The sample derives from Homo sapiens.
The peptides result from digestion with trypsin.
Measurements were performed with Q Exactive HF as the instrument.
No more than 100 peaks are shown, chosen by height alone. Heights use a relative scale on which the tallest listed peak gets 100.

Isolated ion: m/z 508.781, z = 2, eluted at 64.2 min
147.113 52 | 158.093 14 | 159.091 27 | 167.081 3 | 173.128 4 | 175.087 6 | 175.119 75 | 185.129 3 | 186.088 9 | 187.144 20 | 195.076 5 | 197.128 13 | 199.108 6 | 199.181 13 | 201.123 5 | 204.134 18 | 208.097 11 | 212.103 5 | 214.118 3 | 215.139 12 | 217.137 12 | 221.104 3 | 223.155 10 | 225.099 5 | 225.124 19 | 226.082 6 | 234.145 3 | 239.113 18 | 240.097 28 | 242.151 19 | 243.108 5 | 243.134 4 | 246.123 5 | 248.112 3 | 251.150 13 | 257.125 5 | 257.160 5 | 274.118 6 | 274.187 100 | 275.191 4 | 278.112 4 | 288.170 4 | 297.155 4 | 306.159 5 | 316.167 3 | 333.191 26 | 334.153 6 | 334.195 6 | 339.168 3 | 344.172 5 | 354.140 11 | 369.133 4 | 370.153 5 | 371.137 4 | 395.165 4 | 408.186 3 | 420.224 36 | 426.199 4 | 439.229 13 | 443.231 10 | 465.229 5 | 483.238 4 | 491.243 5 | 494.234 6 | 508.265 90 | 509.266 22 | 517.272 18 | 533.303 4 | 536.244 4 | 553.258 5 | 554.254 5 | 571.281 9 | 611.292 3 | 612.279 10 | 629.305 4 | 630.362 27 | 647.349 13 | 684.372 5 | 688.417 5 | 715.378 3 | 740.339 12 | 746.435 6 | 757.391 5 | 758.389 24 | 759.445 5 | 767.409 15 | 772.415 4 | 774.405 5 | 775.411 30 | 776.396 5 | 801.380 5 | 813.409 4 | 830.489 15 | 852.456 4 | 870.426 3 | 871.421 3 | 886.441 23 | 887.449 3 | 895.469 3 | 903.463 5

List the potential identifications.
LQQNISWK
Confidence: almost certain, 99%

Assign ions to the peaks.
| m/z | ion |
|---|---|
| 147.113 | y1 |
| 159.091 | imm(W) |
| 225.124 | b2-NH3 |
| 242.151 | b2 |
| 316.167 | y2-NH3 |
| 333.191 | y2 |
| 334.195 | y2 13C |
| 420.224 | y3 |
| 443.231 | y7-H2O(2+) |
| 533.303 | y4 |
| 647.349 | y5 |
| 684.372 | b6 |
| 757.391 | y6-H2O |
| 758.389 | y6-NH3 |
| 775.411 | y6 |
| 886.441 | y7-NH3 |
| 887.449 | y7-NH3 13C |
| 903.463 | y7 |

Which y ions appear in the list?
y1, y2, y3, y4, y5, y6 and y7.

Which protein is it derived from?
HEAT repeat-containing protein 1 (HEATR1, Q9H583), residues 1627 to 1634.

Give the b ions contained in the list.
b2 and b6.

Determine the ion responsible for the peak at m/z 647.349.
Ion y5 is the peak at m/z 647.349: the last 5 residues (NISWK), charge 1+.